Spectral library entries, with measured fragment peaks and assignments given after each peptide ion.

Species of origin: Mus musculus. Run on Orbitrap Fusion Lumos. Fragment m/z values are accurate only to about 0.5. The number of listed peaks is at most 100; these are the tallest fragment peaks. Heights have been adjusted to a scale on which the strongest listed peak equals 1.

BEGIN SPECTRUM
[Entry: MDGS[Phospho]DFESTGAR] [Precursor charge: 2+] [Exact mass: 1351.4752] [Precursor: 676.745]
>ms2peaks
> m/z: 129.1, I: 0.195
> m/z: 130.0, I: 0.089
> m/z: 136.0, I: 1.000
> m/z: 141.0, I: 0.116
> m/z: 152.1, I: 0.333
> m/z: 153.1, I: 0.088
> m/z: 155.0, I: 0.118
> m/z: 167.0, I: 0.126
> m/z: 169.1, I: 0.084
> m/z: 175.0, I: 0.342, ann: y1
> m/z: 183.1, I: 0.135
> m/z: 195.1, I: 0.105
> m/z: 199.1, I: 0.123
> m/z: 201.1, I: 0.186
> m/z: 211.1, I: 0.109
> m/z: 212.1, I: 0.100
> m/z: 213.0, I: 0.087
> m/z: 219.1, I: 0.126, ann: a2
> m/z: 226.1, I: 0.139
> m/z: 227.1, I: 0.112
> m/z: 228.1, I: 0.082
> m/z: 241.1, I: 0.090
> m/z: 242.0, I: 0.108
> m/z: 243.0, I: 0.093
> m/z: 255.1, I: 0.108
> m/z: 257.2, I: 0.080
> m/z: 267.1, I: 0.106
> m/z: 270.9, I: 0.110
> m/z: 272.1, I: 0.090
> m/z: 276.7, I: 0.097
> m/z: 284.1, I: 0.094
> m/z: 303.2, I: 0.184, ann: y3
> m/z: 304.1, I: 0.082
> m/z: 312.0, I: 0.146
> m/z: 324.1, I: 0.093
> m/z: 328.1, I: 0.081
> m/z: 330.0, I: 0.149
> m/z: 331.1, I: 0.093
> m/z: 332.1, I: 0.092
> m/z: 339.0, I: 0.096
> m/z: 353.1, I: 0.099
> m/z: 355.2, I: 0.089
> m/z: 357.0, I: 0.154
> m/z: 365.4, I: 0.101
> m/z: 385.1, I: 0.106
> m/z: 388.9, I: 0.101
> m/z: 404.2, I: 0.129, ann: y4
> m/z: 405.2, I: 0.099
> m/z: 406.8, I: 0.091
> m/z: 409.9, I: 0.082
> m/z: 415.0, I: 0.147
> m/z: 420.2, I: 0.090
> m/z: 423.2, I: 0.087
> m/z: 425.3, I: 0.095
> m/z: 439.0, I: 0.123
> m/z: 441.2, I: 0.097
> m/z: 443.1, I: 0.120, ann: a4
> m/z: 456.9, I: 0.095
> m/z: 461.5, I: 0.083
> m/z: 465.2, I: 0.082
> m/z: 468.1, I: 0.086
> m/z: 470.3, I: 0.146
> m/z: 475.2, I: 0.117
> m/z: 481.1, I: 0.081
> m/z: 486.2, I: 0.109
> m/z: 488.1, I: 0.082, ann: b5-98
> m/z: 491.2, I: 0.338, ann: y5
> m/z: 492.2, I: 0.160
> m/z: 504.1, I: 0.086
> m/z: 512.8, I: 0.092
> m/z: 514.9, I: 0.114
> m/z: 518.0, I: 0.082
> m/z: 523.9, I: 0.119
> m/z: 535.0, I: 0.106
> m/z: 541.0, I: 0.110
> m/z: 542.1, I: 0.137
> m/z: 544.1, I: 0.112
> m/z: 554.8, I: 0.090
> m/z: 570.1, I: 0.090
> m/z: 579.3, I: 0.107
> m/z: 588.1, I: 0.139
> m/z: 602.3, I: 0.080
> m/z: 620.3, I: 0.487, ann: y6
> m/z: 628.2, I: 0.530, ann: prec-98^2+
> m/z: 629.2, I: 0.237
> m/z: 630.3, I: 0.082
> m/z: 638.3, I: 0.086
> m/z: 639.2, I: 0.148
> m/z: 649.8, I: 0.103
> m/z: 668.2, I: 0.091
> m/z: 674.3, I: 0.085
> m/z: 688.4, I: 0.090
> m/z: 767.2, I: 0.381, ann: y7
> m/z: 768.3, I: 0.161, ann: y7 iso1
> m/z: 951.4, I: 0.140, ann: y9-98
> m/z: 1008.3, I: 0.361, ann: y10-98
> m/z: 1009.3, I: 0.199
> m/z: 1052.5, I: 0.085
> m/z: 1123.4, I: 0.213, ann: y11-98
> m/z: 1124.4, I: 0.104, ann: y11-98 iso1
END SPECTRUM
How sure: near certain, 99%